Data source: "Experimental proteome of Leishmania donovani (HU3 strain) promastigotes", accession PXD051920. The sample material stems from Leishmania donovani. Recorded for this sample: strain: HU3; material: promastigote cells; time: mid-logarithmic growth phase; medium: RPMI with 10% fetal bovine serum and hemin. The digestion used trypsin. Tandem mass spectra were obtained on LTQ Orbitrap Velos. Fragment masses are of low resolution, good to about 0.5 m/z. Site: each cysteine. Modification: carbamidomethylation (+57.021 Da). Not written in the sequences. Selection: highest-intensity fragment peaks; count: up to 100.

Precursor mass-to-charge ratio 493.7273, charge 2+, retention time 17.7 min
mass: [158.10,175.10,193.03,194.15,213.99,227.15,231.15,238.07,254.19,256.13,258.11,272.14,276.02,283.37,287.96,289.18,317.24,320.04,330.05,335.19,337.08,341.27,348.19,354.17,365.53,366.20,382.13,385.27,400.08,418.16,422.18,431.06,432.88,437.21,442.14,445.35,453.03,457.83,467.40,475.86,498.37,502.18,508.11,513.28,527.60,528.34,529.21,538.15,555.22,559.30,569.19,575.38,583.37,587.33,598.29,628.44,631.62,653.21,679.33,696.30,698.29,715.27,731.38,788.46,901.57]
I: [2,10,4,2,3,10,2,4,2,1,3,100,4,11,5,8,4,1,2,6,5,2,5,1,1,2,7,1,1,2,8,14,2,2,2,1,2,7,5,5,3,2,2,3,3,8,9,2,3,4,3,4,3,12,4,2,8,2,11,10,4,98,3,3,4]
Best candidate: DRPCEGPR (45%); or anything else (55%)
Precursor neutral mass: 985.440 Da
Matched peaks: 175.10 is y1 | 715.27 is y6 | 529.21 is b4 | 272.14 is y2 or b2